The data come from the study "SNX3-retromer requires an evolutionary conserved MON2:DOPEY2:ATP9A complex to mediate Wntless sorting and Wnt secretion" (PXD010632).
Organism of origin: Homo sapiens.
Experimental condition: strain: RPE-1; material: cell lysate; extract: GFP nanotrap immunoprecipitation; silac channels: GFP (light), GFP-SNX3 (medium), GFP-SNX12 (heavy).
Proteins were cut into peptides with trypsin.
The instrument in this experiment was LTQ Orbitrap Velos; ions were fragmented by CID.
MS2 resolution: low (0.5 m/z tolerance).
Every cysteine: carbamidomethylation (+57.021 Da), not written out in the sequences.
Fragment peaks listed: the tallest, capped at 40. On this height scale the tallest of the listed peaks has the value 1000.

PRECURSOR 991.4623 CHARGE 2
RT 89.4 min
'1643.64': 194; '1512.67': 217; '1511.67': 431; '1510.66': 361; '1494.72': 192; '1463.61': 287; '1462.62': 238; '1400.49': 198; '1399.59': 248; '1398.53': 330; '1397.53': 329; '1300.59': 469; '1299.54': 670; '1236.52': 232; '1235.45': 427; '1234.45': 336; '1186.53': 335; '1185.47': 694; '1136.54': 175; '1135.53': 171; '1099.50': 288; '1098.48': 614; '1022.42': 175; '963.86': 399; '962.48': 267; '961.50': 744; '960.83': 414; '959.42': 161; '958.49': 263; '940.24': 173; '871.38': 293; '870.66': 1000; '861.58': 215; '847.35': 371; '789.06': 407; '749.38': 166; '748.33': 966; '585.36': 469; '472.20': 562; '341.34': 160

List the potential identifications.
LEYNYNSHNVYIMADK(+8)
Confidence in the match: 99%

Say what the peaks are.
472.20 = y4, 585.36 = y5, 748.33 = y6, 749.38 = y6 M+1, 789.06 = y13^2, 847.35 = y7, 861.58 = y14-18^2, 870.66 = y14^2, 961.50 = y8, 962.48 = y8 M+1, 1098.48 = y9, 1099.50 = y9 M+1, 1135.53 = b9, 1185.47 = y10, 1186.53 = y10 M+1, 1234.45 = b10, 1299.54 = y11, 1300.59 = y11 M+1, 1397.53 = b11, 1398.53 = b11 M+1, 1462.62 = y12, 1510.66 = b12